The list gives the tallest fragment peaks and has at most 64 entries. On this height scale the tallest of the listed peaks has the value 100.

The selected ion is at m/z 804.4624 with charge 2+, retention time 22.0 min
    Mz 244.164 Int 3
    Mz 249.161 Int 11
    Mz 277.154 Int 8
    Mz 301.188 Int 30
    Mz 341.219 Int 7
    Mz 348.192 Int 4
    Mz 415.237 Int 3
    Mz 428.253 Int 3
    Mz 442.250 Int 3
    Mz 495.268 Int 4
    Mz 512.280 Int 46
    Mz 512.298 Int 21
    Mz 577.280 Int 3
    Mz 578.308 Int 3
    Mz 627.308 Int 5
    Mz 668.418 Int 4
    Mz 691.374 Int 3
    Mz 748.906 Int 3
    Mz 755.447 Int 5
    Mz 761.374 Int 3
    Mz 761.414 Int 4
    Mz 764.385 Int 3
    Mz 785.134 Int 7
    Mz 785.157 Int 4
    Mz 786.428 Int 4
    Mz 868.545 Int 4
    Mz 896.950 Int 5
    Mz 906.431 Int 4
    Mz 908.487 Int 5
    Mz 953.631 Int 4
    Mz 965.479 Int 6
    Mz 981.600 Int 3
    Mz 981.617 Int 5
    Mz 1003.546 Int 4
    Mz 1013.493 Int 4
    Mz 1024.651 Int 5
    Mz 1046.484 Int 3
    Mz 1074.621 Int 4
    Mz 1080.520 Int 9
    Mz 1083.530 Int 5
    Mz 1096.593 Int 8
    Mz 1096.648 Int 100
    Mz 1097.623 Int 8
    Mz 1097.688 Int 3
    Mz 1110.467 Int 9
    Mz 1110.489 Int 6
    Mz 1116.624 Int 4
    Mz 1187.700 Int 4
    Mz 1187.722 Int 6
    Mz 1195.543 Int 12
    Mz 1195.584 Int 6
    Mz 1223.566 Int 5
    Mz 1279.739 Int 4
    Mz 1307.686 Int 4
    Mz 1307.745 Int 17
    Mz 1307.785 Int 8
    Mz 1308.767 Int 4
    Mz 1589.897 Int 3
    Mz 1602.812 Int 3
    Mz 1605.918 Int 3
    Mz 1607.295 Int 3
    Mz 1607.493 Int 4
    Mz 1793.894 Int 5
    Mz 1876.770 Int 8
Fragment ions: 301.19 y3 | 415.24 y4 | 512.28 y5 | 627.31 y6 | 442.25 b4 | 668.42 b6 | 755.45 b7 | 868.55 b8 | 981.62 b9 | 1096.65 b10 | 1307.75 b12 | 495.27 y5-NH3
Candidate: GLRDIISILDPNPGK (90%)
PTMs: none | Chemical formula: C71H122N20O22 | Calculated monoisotopic mass: 1606.9043 Da | Error: +3.7 ppm | Bond coverage: 8 of 14 | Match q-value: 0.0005 | Precursor neutral mass: 1606.910 Da

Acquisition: Proteins were cut into peptides with trypsin. For these measurements the instrument was Q Exactive HF.